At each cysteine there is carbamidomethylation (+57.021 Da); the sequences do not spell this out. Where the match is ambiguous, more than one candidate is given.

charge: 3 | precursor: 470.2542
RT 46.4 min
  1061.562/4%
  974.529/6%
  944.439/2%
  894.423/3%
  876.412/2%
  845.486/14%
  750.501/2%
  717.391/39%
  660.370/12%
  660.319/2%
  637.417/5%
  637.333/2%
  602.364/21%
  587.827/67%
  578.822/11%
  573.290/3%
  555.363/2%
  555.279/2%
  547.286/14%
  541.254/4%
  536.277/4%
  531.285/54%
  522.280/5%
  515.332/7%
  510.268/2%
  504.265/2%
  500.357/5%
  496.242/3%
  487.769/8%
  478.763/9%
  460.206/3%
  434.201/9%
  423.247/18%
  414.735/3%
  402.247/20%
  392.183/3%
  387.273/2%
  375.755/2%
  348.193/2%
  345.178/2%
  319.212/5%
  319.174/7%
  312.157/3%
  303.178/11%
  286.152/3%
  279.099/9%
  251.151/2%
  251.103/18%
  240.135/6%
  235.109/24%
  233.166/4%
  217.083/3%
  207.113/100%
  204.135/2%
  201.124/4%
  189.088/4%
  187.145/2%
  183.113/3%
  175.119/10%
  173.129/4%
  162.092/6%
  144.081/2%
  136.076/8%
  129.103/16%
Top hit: SFLSEKDSLVQR - 99%
Formula: C61H101N17O21 | Precursor mass error: +3.5 ppm | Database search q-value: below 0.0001 | Observed mass: 1407.741 Da | Order not fixed by the main ion series: S1-F2
Ion assignments:
207.113  a2
587.827  y10(2+)
531.285  y9(2+)
717.391  y6
235.109  b2
602.364  y5
402.247  y3
423.247  y7(2+)
845.486  y7
578.822  y10-H2O(2+)
303.178  y2
175.119  y1
478.763  y8-H2O(2+)
487.769  y8(2+)
515.332  y4
974.529  y8
522.280  y9-H2O(2+)
189.088  int(SE-CO)
1061.562  y9
201.124  int(LS)
173.129  int(LS-CO)
460.206  int(SEKD)
894.423  b8
217.083  int(SE)
414.735  y7-NH3(2+)
286.152  y2-NH3
183.113  int(LS-H2O)
348.193  b3
876.412  b8-H2O
345.178  int(SEK)
Probable second peptide in the scan: DYLIDGSR (2+), giving b2 279.099, y3 319.174, b3 392.183, y4 434.201, y5 547.286, y6 660.370

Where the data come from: Organism: Cricetulus griseus. A non-antibody-producing CHO-K1GS cell line was grown in shake flasks to compare the proteome of exponential and stationary growth phases. Cells were harvested at 96 h (exponential, n = 4 flasks) and at 168 h (stationary, n = 4 flasks) after seeding. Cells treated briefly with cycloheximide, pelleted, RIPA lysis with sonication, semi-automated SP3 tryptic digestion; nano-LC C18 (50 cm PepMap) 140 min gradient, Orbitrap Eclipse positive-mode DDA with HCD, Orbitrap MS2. Conditions of this sample: strain: CHO-K1GS (non-antibody producing); material: cell pellet; medium: CD FortiCHO with 4 mM L-glutamine; treatment: cycloheximide before harvest; dose: 100 µg/ml for 5 min; time: 96 h (exponential phase). Enzyme: trypsin. Which instrument and fragmentation? Orbitrap Eclipse and HCD.